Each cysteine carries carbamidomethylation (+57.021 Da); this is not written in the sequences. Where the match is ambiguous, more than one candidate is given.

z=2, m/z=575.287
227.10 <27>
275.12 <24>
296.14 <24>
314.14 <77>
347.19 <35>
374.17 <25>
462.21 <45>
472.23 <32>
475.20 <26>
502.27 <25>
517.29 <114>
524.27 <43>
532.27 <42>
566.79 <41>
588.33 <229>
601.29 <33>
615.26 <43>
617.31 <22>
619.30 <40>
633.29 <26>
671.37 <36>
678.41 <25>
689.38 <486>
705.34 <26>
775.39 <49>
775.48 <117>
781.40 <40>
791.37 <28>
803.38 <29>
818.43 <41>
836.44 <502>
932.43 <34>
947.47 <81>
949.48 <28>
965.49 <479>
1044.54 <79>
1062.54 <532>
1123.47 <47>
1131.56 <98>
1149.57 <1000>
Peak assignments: 314.14: b3, 347.19: y3, 374.17: PEF internal, 517.29: y5, 588.33: y6, 633.29: b6, 671.37: y7-H2O, 689.38: y7, 775.39: a8, 803.38: b8, 818.43: y8-H2O, 836.44: y8, 932.43: b9, 947.47: y9-H2O, 965.49: y9, 1044.54: y10-H2O, 1062.54: y10, 1149.57: p
Call: SPEFTAAVEAK
Probability: 0.99
Mods: none
Elemental formula: C51H80N12O18
Share of listed intensity explained: 81%
Cleavages seen: 8 of 10
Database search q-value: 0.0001
Source protein: Band 7 domain-containing protein (PDIGIT_LOCUS8175, A0A9W4UIV3)
Taxon: Periconia digitata
Observed mass: 1148.559 Da
Residues whose order the peaks leave open: A7-V8, A10-K11

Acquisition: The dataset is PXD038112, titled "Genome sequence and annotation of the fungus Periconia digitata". Derived from Periconia digitata. The sample: strain: Y3 (CNCM I-4278); material: mycelium. Protein digestion was performed with trypsin. Instrument used: timsTOF Pro.